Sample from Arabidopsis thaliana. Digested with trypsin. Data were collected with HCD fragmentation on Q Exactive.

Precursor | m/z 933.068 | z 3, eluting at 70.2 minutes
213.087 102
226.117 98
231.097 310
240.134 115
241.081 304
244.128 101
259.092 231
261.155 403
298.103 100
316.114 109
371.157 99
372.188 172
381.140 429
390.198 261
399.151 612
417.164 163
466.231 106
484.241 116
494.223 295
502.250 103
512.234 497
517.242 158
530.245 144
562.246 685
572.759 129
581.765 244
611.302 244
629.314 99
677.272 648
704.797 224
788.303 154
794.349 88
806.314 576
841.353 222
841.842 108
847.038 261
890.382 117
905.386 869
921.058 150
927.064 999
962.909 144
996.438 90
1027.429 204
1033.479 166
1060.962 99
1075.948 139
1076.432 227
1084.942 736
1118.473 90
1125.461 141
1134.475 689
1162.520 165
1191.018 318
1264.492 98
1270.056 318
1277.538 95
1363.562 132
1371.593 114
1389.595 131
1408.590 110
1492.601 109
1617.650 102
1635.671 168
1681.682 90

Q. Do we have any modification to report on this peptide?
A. Yes, the peptide has deamidation on N20.

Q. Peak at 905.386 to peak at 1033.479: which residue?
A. Delta = 128.093; match: lysine (K) (residue mass 128.095).

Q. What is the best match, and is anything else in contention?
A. EEGTLVDEDKGTDMDEKVEN(deam)GDENK
Conf.: near certain

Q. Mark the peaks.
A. {"y2": 261.155, "y3": 390.198, "y5": 562.246, "y6": 677.272, "y7": 806.314, "y8": 905.386, "y9": 1033.479, "y9++": 517.242, "y10": 1162.520, "y10++": 581.765, "y11": 1277.538, "y12": 1408.590, "y12++": 704.797, "y15": 1681.682, "y15++": 841.353, "y17++": 962.909, "y18++": 1027.429, "y19++": 1084.942, "y20++": 1134.475, "y21++": 1191.018, "y23++": 1270.056, "y23+++": 847.038, "b2": 259.092, "b3": 316.114, "b4": 417.164, "b5": 530.245, "b6": 629.314, "b13": 1389.595, "b15": 1635.671, "b18++": 996.438, "b19++": 1060.962, "b20++": 1118.473, "y2-NH3": 244.128, "y3-H2O": 372.188, "y7-H2O": 788.303, "y10-H2O++": 572.759, "y19-NH3++": 1076.432, "y20-H2O++": 1125.461, "b2-H2O": 241.081, "b3-H2O": 298.103, "b4-H2O": 399.151, "b5-H2O": 512.234, "b6-H2O": 611.302, "b13-H2O": 1371.593, "b15-H2O": 1617.650, "a2": 231.097, "a5": 502.250, "precursor-H2O+++": 927.064}